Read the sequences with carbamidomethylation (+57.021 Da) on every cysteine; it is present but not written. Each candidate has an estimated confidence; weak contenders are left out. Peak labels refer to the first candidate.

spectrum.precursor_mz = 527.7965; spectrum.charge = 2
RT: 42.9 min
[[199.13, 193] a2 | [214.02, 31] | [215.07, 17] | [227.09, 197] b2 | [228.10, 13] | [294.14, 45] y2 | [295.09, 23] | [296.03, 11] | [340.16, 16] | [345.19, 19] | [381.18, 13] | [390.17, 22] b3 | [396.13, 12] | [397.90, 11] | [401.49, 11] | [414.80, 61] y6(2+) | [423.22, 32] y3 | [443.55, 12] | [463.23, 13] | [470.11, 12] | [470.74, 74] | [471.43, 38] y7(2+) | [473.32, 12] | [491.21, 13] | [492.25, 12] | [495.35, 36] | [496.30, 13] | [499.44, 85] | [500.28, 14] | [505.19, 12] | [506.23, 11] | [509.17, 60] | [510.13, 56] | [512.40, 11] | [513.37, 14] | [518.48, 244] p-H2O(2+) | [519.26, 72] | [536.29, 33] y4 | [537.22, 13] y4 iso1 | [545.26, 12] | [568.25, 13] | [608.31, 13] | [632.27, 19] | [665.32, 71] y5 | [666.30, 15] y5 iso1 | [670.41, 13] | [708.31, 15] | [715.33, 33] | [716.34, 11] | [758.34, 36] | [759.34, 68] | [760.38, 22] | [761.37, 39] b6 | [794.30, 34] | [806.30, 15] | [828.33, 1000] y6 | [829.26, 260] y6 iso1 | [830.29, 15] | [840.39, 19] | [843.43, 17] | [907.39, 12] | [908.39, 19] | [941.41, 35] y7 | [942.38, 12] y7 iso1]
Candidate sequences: {"ILYELEFK": 0.99}
PTMs: none
Calculated monoisotopic mass: 1053.5746 Da
Intensity explained: 68%
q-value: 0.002

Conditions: Experimental condition: run type: standard; material: synthetic tryptic peptide pool. MS instrument: Orbitrap Fusion ETD | fragmentation: CID. Fragments were measured at unit resolution, so match them within 0.5 m/z. These are synthetic peptides, not a digest.